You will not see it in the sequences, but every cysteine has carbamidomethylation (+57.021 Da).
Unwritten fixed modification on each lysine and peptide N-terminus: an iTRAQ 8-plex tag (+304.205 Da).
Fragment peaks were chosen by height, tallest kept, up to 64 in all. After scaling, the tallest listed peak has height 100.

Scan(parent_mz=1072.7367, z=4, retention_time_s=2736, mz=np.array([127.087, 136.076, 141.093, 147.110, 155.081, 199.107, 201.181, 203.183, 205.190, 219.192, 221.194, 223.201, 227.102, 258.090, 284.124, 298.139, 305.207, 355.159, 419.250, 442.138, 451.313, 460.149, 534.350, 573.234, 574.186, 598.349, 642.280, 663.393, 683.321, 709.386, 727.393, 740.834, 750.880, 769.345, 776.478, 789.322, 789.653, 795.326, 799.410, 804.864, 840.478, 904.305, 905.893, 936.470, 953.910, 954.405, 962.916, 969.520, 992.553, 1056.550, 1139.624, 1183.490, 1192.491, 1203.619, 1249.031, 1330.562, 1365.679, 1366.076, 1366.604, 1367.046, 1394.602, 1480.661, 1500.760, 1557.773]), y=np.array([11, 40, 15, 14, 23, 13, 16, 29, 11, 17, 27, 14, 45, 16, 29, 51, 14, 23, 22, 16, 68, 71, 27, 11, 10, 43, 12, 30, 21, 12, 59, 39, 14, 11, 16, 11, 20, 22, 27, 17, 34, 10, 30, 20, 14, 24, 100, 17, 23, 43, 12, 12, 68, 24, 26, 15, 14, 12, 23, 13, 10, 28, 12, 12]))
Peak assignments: {"internal GP-CO": 127.09, "imm Y": 136.08, "internal GP": 155.08, "internal PE-CO": 199.11, "internal PE": 227.10, "internal PC": 258.09, "internal GPE": 284.12, "internal PEA": 298.14, "internal AGPE": 355.16, "b1+": 419.25, "y1+": 451.31, "internal PCSD": 460.15, "y2-CH4SO+": 534.35, "internal PCSDI": 573.23, "y2+": 598.35, "b14+++": 642.28, "y3-CH4SO+": 663.39, "b8++": 683.32, "y3-H2O+": 709.39, "y3+": 727.39, "b9++": 740.83, "y10++": 750.88, "b10++": 769.35, "y4-CH4SO+": 776.48, "b18+++": 795.33, "b4+": 799.41, "b11++": 804.86, "y4+": 840.48, "b13++": 905.89, "b5+": 936.47, "b14-H2O++": 953.91, "b14-NH3++": 954.41, "b14++": 962.92, "y5+": 969.52, "y6-CH4SO+": 992.55, "y6+": 1056.55, "y7-CH4SO+": 1139.62, "b18-H2O++": 1183.49, "b18++": 1192.49, "y7+": 1203.62, "b19++": 1249.03, "b20++": 1330.56, "b21++": 1366.08, "b22++": 1394.60, "b9+": 1480.66, "y10+": 1500.76, "y11+": 1557.77}
Sequence: NWGHHWNEN(+0.98)GASDNPCSDIYAGPEAFSEIEM(+15.99)K
Conf.: 0.95
Modifications: deamidation on N9 and oxidation on M31
Calculated monoisotopic mass: 4286.9159 Da
Precursor error: +0.4 ppm
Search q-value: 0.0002
Neutral mass: 4286.918 Da
Order not shown by the fragments: W2-H4, W6-E8, S12-D13, P15-D18, P23-A25

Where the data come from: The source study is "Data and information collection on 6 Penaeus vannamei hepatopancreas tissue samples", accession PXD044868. Sample source (organism): Penaeus vannamei. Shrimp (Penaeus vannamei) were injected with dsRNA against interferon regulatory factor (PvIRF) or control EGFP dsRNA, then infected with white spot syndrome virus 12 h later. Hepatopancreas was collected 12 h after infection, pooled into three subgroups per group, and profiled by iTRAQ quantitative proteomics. The sample: material: hepatopancreas; treatment: white spot syndrome virus infection; time: 12 h post infection. Protein digestion was performed with trypsin. The peptides were measured on Q Exactive HF.